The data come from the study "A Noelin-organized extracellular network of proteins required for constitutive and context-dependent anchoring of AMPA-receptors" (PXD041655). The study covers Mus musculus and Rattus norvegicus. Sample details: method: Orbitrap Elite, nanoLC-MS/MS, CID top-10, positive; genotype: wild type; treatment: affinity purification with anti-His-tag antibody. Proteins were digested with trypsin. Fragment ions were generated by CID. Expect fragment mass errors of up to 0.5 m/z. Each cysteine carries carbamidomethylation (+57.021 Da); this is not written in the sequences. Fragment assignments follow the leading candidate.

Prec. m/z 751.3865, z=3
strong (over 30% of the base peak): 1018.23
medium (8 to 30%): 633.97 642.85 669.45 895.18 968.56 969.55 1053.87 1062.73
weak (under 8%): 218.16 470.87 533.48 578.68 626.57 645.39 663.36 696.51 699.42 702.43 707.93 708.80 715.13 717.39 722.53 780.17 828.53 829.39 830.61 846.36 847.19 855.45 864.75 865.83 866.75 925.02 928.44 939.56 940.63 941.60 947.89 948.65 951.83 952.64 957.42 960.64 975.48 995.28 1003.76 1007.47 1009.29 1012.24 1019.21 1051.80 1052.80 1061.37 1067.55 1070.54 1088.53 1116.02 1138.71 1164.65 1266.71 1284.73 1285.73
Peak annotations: no ion series assigned
Proposed sequence: no reliable match
Observed mass: 2251.138 Da